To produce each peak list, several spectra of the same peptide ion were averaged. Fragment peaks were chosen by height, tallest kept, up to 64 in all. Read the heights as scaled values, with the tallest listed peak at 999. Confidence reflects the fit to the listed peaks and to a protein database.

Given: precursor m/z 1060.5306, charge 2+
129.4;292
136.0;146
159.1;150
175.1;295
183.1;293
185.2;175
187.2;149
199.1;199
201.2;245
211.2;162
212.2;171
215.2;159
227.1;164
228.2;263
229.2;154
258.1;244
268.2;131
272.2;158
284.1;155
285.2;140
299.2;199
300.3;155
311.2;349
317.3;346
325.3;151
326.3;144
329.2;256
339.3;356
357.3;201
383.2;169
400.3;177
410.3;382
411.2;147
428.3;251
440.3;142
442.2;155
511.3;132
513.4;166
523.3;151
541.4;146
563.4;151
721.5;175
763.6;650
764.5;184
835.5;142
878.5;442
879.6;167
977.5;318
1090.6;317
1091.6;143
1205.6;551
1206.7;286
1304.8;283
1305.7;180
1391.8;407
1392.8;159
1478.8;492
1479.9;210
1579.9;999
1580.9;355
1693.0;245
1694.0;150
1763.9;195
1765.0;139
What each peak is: 175.1 y1 +R; 317.3 y3 +AA; 563.4 y5 +MD; 763.6 y7 +SL; 878.5 y8 +D; 977.5 y9 +V; 1090.6 y10 +L; 1205.6 y11 +D; 1304.8 y12 +V; 1391.8 y13 +S; 1478.8 y14 +S; 1579.9 y15 +T; 1693.0 y16 +I; 1763.9 y17 +A; 201.2 b2 +EA; 258.1 b3 +G; 357.3 b4 +V; 428.3 b5 +A; 541.4 b6 +I; 228.2 y2-H2O; 299.2 y3-H2O; 183.1 b2-H2O; 339.3 b4-H2O; 410.3 b5-H2O; 523.3 b6-H2O; 329.2 a4; 400.3 a5; 513.4 a6; 411.2 b5-H2O isotope; 764.5 y7 isotope; 879.6 y8 isotope; 1091.6 y10 isotope; 1206.7 y11 isotope; 1305.7 y12 isotope; 1392.8 y13 isotope; 1479.9 y14 isotope; 1580.9 y15 isotope; 1694.0 y16 isotope; 1765.0 y17 isotope
Proposed sequence: EAGVAITSSVDLVDSLMDAAR
Posterior probability: 99%
Modifications: none
Theoretical neutral mass: 2119.0467 Da
Bonds covered: 16 of 20
Order taken from the database: E1-A2, S15-L16, M17-D18

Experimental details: Sample from Zea mays. Fragmentation = HCD. Fragment masses are of low resolution, good to about 0.5 m/z.